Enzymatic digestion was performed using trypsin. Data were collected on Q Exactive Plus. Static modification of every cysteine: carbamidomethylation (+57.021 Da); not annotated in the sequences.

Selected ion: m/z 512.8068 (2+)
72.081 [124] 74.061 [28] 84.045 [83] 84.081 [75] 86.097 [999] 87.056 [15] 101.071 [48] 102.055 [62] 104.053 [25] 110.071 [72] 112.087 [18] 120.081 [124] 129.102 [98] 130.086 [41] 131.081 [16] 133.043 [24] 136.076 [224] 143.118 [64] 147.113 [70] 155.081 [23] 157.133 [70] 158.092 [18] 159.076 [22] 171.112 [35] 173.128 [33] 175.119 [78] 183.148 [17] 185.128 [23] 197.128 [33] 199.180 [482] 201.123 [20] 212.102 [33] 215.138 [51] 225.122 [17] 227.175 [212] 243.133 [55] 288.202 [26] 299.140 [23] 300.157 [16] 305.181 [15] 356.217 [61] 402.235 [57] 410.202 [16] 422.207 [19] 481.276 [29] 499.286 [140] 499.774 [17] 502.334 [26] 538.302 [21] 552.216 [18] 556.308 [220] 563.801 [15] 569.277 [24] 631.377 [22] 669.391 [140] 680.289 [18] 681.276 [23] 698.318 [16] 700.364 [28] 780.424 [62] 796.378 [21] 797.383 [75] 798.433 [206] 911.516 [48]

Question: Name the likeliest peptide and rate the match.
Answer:
#1 ILQ(+0.98)LGPPGTK (0.99)

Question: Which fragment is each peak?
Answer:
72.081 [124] [?] 74.061 [28] [Imm-T] 84.045 [83] [?] 84.081 [75] [Imm-K-NH3] 86.097 [999] [Imm-L/I] 87.056 [15] [?] 101.071 [48] [?] 102.055 [62] [?] 104.053 [25] [?] 110.071 [72] [?] 112.087 [18] [?] 120.081 [124] [?] 129.102 [98] [y1-H2O] 130.086 [41] [y1-NH3] 131.081 [16] [internal-GT-CO] 133.043 [24] [?] 136.076 [224] [?] 143.118 [64] [internal-LG-CO] 147.113 [70] [y1] 155.081 [23] [internal-GP] 157.133 [70] [?] 158.092 [18] [?] 159.076 [22] [internal-GT] 171.112 [35] [internal-LG] 173.128 [33] [?] 175.119 [78] [?] 183.148 [17] [?] 185.128 [23] [?] 197.128 [33] [?] 199.180 [482] [a2] 201.123 [20] [?] 212.102 [33] [?] 215.138 [51] [internal-LQ(+0.98)-CO] 225.122 [17] [?] 227.175 [212] [b2] 243.133 [55] [internal-LQ(+0.98)] 288.202 [26] [?] 299.140 [23] [?] 300.157 [16] [internal-Q(+0.98)LG] 305.181 [15] [y3] 356.217 [61] [b3] 402.235 [57] [y4] 410.202 [16] [?] 422.207 [19] [?] 481.276 [29] [y5-H2O] 499.286 [140] [y5] 499.774 [17] [?] 502.334 [26] [?] 538.302 [21] [y6-H2O] 552.216 [18] [?] 556.308 [220] [y6] 563.801 [15] [?] 569.277 [24] [?] 631.377 [22] [?] 669.391 [140] [y7] 680.289 [18] [?] 681.276 [23] [?] 698.318 [16] [?] 700.364 [28] [?] 780.424 [62] [y8-H2O] 796.378 [21] [?] 797.383 [75] [?] 798.433 [206] [y8] 911.516 [48] [y9]